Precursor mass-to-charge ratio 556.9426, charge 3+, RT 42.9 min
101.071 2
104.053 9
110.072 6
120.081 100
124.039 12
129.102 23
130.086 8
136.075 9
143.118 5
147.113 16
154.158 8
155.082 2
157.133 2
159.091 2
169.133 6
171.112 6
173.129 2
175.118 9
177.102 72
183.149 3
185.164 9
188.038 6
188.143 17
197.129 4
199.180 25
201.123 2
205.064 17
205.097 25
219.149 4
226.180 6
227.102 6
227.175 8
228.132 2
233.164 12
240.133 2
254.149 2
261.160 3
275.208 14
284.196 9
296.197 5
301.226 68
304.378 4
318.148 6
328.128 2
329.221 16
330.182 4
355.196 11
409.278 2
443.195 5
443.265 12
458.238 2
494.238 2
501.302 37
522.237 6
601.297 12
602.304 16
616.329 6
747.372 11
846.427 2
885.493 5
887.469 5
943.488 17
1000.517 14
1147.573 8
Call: GFLGM[Oxidation]FGPVMDPEKK
Reliability: firm
Mods: oxidation on M5
Mass error: +0.5 ppm
Matched intensity: 60%
Bonds covered: 9 of 14
Peak identities: 147.113 is y1 | 275.208 is y2 | 501.302 is y4 | 616.329 is y5 | 747.372 is y6 | 943.488 is y8 | 1000.517 is y9 | 1147.573 is y10 | 205.097 is b2 | 522.237 is b5 | 129.102 is y1-H2O | 130.086 is y1-NH3 | 458.238 is b5-CH4SO | 177.102 is a2 | 494.238 is a5 | 143.118 is internal LG-CO | 155.082 is internal GP | 169.133 is internal PV-CO | 171.112 is internal LG | 197.129 is internal PV | 205.064 is internal GM[Oxidation] | 227.102 is internal PE | 233.164 is internal FL-CO | 254.149 is internal GPV | 261.160 is internal FL | 318.148 is internal LGM[Oxidation] | 355.196 is internal PEK | 443.195 is internal PVMD | 104.053 is imm M | 120.081 is imm F

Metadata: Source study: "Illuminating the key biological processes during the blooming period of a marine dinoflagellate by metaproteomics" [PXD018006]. The sample comes from Prorocentrum donghaiense. The sample: material: cells (field phytoplankton); setting: coastal sea, dinoflagellate bloom area; extract: tryptic peptides, high-pH reversed-phase fraction. Enzyme: trypsin. Fragmentation was carried out by HCD, with Q Exactive HF as the instrument.